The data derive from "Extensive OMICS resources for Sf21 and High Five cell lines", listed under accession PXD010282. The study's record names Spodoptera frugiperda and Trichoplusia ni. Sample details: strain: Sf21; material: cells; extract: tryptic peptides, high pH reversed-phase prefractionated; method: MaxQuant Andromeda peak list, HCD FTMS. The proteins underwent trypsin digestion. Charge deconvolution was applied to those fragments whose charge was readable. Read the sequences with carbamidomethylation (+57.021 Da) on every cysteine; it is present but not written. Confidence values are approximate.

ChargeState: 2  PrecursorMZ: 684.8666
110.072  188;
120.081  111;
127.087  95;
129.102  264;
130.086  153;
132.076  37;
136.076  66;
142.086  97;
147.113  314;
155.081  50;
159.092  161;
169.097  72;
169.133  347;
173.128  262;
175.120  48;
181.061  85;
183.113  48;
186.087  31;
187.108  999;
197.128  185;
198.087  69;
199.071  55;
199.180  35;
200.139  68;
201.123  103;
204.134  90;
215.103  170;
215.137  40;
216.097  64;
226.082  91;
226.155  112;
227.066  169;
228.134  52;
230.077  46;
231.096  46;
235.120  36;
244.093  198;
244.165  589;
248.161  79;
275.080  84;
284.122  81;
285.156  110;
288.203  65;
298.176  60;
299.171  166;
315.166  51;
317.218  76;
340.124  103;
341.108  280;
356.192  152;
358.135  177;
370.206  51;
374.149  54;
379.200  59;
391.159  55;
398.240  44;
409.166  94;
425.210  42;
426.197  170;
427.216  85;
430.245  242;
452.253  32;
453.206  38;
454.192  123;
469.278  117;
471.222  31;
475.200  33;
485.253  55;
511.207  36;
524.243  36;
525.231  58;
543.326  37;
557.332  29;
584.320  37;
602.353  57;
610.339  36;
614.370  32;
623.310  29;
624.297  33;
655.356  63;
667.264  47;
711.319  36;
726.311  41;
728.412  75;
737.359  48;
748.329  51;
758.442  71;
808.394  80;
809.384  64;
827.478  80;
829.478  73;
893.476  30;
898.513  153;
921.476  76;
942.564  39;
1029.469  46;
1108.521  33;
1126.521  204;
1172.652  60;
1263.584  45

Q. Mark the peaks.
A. 147.113 = y1 +K | 244.165 = y2 +P | 430.245 = y3 +W | 543.326 = y4 +L | 614.370 = y5 +A | 728.412 = y6 +N | 827.478 = y7 +V | 898.513 = y8 +A | 244.093 = b2 +QD | 358.135 = b3 +N | 471.222 = b4 +I | 129.102 = y1-H2O | 130.086 = y1-NH3 | 226.155 = y2-H2O | 356.192 = y6-NH3²⁺ | 226.082 = b2-H2O | 227.066 = b2-NH3 | 340.124 = b3-H2O | 341.108 = b3-NH3 | 453.206 = b4-H2O | 454.192 = b4-NH3 | 524.243 = b5-H2O | 525.231 = b5-NH3 | 623.310 = b6-H2O | 624.297 = b6-NH3 | 737.359 = b7-H2O | 808.394 = b8-H2O | 809.384 = b8-NH3 | 921.476 = b9-H2O | 216.097 = a2 | 285.156 = int. AVN | 299.171 = int. NIA | 398.240 = int. NIAV | 485.253 = int. NALW | 159.092 = immonium W

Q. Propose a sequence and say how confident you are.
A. QDNIAVNALWPK, very high, 99%

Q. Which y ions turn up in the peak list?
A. y1, y2, y3, y4, y5, y6, y7 and y8.

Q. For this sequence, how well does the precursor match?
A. Theory gives m/z 684.8672; the error is then -0.8 ppm.

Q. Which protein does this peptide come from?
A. Hydroxysteroid dehydrogenase-like protein 2 (LOC118264668, A0A2H1V6V2, Spodoptera frugiperda), residues 190 to 201 (shared; other genes: 1).

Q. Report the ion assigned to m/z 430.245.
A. The peak at m/z 430.245 is y3: the last 3 residues (WPK), charge 1+.